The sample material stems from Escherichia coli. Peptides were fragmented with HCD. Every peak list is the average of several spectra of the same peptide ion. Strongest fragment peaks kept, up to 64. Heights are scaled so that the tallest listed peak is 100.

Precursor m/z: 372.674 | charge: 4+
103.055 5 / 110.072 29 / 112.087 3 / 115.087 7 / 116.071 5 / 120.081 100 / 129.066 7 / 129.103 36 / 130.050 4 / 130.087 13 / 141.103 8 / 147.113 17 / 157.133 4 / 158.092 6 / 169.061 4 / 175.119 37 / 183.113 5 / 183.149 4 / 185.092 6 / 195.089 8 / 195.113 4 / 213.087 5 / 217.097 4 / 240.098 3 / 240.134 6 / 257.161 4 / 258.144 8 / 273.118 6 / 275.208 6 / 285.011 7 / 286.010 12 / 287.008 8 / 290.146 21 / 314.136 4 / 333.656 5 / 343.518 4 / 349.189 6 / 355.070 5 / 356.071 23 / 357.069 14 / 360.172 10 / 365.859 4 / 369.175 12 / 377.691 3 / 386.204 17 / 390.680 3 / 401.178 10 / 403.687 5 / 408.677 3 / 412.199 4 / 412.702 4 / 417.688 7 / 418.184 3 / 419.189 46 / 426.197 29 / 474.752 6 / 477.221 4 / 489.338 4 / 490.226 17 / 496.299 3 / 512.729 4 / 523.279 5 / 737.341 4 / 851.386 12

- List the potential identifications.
  1. ANHRGGSGNFAEDR 99%

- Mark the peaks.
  {"H immonium": 110.072, "R-NH3 immonium": 112.087, "F immonium": 120.081, "a2": 158.092, "b2-NH3": 169.061, "y1": 175.119, "y2-NH3": 273.118, "y2": 290.146, "b8-H2O^2+": 360.172, "b8^2+": 369.175, "y3-H2O": 401.178, "b9-NH3^2+": 417.688, "b9-NH3^2+ 13C": 418.184, "y3": 419.189, "b9^2+": 426.197, "y4": 490.226, "b8": 737.341, "b9": 851.386}

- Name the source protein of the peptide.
  Uncharacterized protein YmdF (ymdF, P56614), residues 2 to 15.

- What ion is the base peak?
  The ion at m/z 120.081 is F immonium, corresponding to the immonium ion of phenylalanine.

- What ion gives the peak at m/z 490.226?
  The peak at m/z 490.226 belongs to y4, i.e. the last 4 residues (AEDR), charge 1+.